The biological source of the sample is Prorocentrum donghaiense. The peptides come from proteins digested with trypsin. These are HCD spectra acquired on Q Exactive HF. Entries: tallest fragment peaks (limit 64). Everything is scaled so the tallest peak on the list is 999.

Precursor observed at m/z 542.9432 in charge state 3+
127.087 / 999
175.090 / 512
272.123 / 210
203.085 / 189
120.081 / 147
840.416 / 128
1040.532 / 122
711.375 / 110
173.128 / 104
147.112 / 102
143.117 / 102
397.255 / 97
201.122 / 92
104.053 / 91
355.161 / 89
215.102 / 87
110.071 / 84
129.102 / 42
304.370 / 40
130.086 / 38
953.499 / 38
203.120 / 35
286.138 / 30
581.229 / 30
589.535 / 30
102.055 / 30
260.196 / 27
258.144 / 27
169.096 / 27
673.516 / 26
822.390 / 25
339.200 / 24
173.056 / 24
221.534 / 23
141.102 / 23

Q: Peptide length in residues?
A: 15 amino acid residues.

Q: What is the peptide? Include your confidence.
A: AMVDGLSIENAEHIK
Estimated confidence: almost certain, 99%

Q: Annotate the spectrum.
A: 102.055: imm E; 104.053: imm M; 110.071: imm H; 129.102: y1-18; 130.086: y1-17; 147.112: y1; 173.056: int DG; 173.128: int LS-28; 175.090: a2; 201.122: int LS; 203.085: b2; 215.102: int VD; 258.144: int GLS; 260.196: y2; 272.123: int VDG; 286.138: int DGL; 397.255: y3; 711.375: y6; 840.416: y7; 953.499: y8; 1040.532: y9

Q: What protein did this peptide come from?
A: Adenylosuccinate lyase (PCOR1329_LOCUS85455, A0ABN9YFJ4, Prorocentrum cordatum), residues 83 to 97.

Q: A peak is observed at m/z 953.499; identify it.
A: m/z 953.499 is y8: the last 8 residues (IENAEHIK), charge 1+.

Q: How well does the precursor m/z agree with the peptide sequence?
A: From the calculated m/z, 542.9434, an error of -0.3 ppm follows.